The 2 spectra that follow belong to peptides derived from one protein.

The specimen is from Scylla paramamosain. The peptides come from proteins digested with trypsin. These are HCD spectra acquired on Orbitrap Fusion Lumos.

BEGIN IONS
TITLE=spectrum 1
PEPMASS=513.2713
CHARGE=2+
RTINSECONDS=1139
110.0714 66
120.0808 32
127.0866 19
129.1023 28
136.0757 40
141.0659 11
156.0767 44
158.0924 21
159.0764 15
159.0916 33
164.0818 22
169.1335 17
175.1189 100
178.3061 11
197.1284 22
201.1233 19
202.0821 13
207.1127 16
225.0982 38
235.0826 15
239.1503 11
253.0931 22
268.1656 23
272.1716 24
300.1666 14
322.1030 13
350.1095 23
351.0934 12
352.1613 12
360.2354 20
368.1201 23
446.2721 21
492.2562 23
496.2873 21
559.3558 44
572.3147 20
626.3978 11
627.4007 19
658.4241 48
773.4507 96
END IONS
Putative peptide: DHDVLATVR [0.99]
Peak labels: 110.0714 = H immonium | 158.0924 = y1-NH3 | 175.1189 = y1 | 201.1233 = internal TV | 225.0982 = a2 | 235.0826 = b2-H2O | 253.0931 = b2 | 350.1095 = b3-H2O | 352.1613 = internal HDV | 368.1201 = b3 | 446.2721 = y4 | 559.3558 = y5 | 658.4241 = y6 | 773.4507 = y7

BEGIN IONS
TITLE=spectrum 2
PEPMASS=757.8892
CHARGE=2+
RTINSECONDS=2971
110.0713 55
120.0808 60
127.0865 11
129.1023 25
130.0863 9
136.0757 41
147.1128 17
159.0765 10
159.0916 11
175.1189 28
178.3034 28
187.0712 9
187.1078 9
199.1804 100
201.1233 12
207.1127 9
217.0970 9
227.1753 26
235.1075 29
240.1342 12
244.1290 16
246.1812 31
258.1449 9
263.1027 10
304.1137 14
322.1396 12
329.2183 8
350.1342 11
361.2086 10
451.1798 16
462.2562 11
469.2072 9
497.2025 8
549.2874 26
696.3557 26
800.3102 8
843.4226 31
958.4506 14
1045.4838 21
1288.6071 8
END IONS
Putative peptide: IISGVSN(deam)FFSTDVK [0.99]
Peak labels: 120.0808 = F immonium | 129.1023 = y1-H2O | 130.0863 = y1-NH3 | 147.1128 = y1 | 187.1078 = internal VS | 199.1804 = a2 | 201.1233 = internal IS | 207.1127 = internal FS-CO | 217.0970 = internal FS-H2O | 227.1753 = b2 | 235.1075 = internal FS | 240.1342 = internal ISG-H2O | 244.1290 = internal SGV | 246.1812 = y2 | 258.1449 = internal ISG | 263.1027 = internal N(deam)F | 304.1137 = internal STD | 350.1342 = internal SN(deam)F | 361.2086 = y3 | 451.1798 = internal FSTD | 462.2562 = y4 | 497.2025 = internal SN(deam)FF | 549.2874 = y5 | 696.3557 = y6 | 843.4226 = y7 | 958.4506 = y8 | 1045.4838 = y9 | 1288.6071 = y12

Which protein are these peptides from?
Hemocyanin subunit 1 (A0A0U1ZVT9).

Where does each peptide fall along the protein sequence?
DHDVLATVR (494-502), IISGVSNFFSTDVK (656-669).

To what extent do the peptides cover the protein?
Together they cover 23 out of 676 residues (3%).